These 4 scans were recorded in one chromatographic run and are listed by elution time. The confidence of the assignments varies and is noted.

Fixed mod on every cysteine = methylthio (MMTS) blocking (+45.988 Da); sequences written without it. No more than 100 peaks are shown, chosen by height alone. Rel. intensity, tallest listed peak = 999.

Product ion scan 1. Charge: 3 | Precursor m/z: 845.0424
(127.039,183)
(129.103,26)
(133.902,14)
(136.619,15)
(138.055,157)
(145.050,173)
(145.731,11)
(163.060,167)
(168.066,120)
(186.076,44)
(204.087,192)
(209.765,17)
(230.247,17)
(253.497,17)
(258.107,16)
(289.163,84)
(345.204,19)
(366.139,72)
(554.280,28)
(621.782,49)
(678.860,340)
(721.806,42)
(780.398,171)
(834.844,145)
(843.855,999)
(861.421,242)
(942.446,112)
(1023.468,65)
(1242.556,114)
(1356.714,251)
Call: no peptide assigned
Observed mass: 2532.105 Da

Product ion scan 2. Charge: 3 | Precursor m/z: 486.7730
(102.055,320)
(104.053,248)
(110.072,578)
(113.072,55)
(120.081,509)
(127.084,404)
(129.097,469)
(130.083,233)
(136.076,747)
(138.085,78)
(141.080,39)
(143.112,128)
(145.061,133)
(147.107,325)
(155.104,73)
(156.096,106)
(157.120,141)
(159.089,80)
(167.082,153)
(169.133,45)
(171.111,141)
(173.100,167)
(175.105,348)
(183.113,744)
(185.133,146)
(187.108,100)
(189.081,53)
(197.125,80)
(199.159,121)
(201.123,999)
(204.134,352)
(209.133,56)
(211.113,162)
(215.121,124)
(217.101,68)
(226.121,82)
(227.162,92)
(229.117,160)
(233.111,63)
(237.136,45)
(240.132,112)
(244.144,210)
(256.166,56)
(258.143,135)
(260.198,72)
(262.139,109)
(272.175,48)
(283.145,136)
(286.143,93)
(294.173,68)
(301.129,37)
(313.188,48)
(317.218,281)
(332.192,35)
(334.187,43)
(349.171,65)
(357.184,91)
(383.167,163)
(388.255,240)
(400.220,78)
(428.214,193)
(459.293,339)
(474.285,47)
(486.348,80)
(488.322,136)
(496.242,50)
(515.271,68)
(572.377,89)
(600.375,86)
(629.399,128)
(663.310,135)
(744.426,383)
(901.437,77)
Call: no peptide assigned
Observed mass: 1457.297 Da

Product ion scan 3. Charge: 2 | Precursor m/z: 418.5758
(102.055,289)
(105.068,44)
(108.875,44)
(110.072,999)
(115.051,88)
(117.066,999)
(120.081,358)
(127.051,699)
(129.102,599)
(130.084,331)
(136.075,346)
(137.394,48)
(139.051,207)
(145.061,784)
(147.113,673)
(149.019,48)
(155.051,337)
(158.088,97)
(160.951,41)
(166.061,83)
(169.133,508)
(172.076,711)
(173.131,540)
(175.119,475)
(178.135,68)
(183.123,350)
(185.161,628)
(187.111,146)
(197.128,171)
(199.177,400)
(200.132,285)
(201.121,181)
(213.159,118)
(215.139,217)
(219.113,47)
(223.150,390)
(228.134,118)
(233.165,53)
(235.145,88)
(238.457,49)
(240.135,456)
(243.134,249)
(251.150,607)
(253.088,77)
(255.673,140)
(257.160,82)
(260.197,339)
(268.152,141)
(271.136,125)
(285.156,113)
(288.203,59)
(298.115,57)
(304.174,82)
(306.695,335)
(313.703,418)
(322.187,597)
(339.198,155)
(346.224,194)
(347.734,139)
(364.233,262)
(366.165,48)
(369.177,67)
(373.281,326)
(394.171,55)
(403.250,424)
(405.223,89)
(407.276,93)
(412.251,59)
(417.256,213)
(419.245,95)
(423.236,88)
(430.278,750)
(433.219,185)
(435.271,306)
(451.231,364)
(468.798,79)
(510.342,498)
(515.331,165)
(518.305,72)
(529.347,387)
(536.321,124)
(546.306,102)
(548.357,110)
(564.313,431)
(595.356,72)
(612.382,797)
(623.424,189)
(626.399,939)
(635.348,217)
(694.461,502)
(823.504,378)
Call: none found
Observed mass: 835.137 Da

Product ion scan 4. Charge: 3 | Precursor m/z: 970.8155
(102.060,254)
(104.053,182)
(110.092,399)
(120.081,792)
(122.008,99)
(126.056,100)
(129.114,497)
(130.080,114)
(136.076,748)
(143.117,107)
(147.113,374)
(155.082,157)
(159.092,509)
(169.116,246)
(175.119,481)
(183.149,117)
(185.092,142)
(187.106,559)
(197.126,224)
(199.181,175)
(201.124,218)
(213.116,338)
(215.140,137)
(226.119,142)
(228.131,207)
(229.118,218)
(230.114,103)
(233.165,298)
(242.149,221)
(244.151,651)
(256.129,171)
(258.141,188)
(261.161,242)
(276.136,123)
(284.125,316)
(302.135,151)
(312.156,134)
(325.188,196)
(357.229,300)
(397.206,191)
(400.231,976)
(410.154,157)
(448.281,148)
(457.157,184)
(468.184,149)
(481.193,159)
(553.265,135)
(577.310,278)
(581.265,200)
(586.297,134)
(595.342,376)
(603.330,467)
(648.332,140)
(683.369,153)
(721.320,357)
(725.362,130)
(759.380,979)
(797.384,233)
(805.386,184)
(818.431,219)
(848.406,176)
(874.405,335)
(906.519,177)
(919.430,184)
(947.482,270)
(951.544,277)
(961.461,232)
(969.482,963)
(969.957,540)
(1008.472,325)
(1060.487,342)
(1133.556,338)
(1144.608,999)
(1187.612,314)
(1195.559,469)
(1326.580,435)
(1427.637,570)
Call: no confident match
Observed mass: 2909.425 Da

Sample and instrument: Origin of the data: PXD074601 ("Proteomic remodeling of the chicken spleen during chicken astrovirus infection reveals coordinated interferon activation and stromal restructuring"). Sample organism: Gallus gallus. Enzymatic digestion was performed using trypsin. Spectra from Q Exactive.